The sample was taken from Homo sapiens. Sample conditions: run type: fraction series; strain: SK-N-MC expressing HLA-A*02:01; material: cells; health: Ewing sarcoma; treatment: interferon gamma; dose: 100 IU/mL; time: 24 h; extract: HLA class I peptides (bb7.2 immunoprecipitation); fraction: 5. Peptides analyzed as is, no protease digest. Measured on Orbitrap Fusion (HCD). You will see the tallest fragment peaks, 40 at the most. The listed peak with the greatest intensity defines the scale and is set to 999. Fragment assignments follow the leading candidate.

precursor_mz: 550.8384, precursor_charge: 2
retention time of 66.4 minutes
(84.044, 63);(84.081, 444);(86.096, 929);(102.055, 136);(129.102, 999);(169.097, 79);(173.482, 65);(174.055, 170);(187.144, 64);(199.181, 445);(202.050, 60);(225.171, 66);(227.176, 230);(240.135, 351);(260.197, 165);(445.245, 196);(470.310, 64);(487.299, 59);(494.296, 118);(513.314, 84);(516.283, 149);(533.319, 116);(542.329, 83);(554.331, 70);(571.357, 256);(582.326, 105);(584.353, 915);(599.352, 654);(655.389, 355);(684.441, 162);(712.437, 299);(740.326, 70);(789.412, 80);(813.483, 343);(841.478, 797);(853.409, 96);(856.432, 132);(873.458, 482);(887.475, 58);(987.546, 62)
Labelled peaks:
260.197  y2
470.310  b4
599.352  b5
712.437  b6
841.478  b7
582.326  b5-NH3
571.357  a5
684.441  a6
813.483  a7
542.329  prec-NH3^2+
84.044  imm. E-H2O
84.081  imm. K-NH3
86.096  imm. L/I
102.055  imm. E
Call: RLLSEIEKL
Confidence: 75%
Other candidates: LLSRLEEKI, 20%
The evidence is split between these peptides.
Measured neutral mass: 1099.662 Da